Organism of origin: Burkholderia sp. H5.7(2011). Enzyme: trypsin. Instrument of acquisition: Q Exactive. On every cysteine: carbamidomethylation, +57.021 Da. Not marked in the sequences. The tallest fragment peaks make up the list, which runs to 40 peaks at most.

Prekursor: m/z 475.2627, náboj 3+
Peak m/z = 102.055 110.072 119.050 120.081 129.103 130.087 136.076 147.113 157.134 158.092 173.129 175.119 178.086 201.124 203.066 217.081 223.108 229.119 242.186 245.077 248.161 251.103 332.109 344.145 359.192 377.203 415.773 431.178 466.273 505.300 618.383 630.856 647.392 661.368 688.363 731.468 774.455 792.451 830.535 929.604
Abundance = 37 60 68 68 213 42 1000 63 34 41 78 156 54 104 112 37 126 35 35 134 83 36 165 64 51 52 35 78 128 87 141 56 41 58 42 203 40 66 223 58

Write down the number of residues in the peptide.
Its length is 12 residues.

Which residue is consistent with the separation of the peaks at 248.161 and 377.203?
Subtraction gives 129.042, which matches the residue mass of glutamate (E) (129.043).

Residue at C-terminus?
Lysine, symbol K.

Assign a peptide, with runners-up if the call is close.
* YSDEVVILKETK | 0.99

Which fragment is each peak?
147.113 [y1+], 248.161 [y2+], 377.203 [y3+], 505.300 [y4+], 618.383 [y5+], 731.468 [y6+], 830.535 [y7+], 415.773 [y7++], 929.604 [y8+], 630.856 [y11++], 251.103 [b2+], 129.103 [y1-H2O+], 130.087 [y1-NH3+], 359.192 [y3-H2O+], 223.108 [a2+], 201.124 [internal-EV-CO], 203.066 [internal-SD], 217.081 [internal-DE-CO], 229.119 [internal-EV], 242.186 [internal-LK], 245.077 [internal-DE], 332.109 [internal-SDE], 344.145 [internal-DEV], 431.178 [internal-SDEV], 102.055 [immonium E], 136.076 [immonium Y]

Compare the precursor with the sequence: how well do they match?
Calculation gives m/z 475.2608, hence an error of +4.0 ppm.

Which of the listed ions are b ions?
b2.

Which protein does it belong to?
Large ribosomal subunit protein uL6 (rplF, A0A102WYP2, Burkholderia ubonensis), residues 163 to 174; the same sequence is also encoded elsewhere (other genes: 1).